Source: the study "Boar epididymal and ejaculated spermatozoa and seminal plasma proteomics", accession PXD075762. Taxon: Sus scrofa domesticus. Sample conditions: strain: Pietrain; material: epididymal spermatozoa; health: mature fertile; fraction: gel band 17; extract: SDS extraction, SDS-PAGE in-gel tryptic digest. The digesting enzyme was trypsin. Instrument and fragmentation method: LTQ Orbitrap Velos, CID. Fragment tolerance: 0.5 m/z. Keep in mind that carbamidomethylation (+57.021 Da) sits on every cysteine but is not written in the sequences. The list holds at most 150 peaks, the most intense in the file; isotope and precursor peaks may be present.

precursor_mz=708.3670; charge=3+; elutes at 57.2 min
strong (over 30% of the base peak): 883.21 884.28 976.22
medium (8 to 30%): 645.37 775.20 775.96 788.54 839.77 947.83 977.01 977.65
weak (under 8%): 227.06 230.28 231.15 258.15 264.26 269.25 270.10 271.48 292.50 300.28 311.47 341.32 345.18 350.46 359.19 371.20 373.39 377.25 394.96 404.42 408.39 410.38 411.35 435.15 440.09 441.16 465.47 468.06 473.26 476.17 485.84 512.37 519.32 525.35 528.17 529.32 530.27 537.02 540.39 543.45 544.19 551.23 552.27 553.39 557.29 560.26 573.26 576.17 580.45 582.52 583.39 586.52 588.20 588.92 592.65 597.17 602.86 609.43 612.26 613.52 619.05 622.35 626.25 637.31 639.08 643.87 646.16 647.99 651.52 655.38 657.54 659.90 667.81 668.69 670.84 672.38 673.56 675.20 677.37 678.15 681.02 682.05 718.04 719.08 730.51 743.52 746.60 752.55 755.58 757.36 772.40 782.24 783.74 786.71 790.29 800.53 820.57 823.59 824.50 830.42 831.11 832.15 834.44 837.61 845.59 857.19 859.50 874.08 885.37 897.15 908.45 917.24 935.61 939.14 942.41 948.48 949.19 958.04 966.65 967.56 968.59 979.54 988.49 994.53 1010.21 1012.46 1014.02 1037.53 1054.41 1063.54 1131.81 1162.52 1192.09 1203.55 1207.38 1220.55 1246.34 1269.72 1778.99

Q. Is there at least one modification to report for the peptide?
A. No, none to report.

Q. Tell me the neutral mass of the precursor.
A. By the relation M = (m/z − 1.00728) × 3, M is 2122.079 Da.

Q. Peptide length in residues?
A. Peptide length = 18 residues.

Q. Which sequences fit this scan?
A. TAGESENTYILRPIFQQR (prob. 0.99)

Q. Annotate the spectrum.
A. 359.19: b4; 529.32: y8++; 645.37: y16-H2O+++ or y16-NH3+++; 672.38: b7-NH3; 673.56: b7-NH3 isotope; 718.04: y11++; 775.20: y12++; 788.54: y6; 790.29: b8; 839.77: y13++; 874.08: y14-H2O++; 883.21: y14++; 947.83: y15++; 976.22: y16++; 1162.52: b11-NH3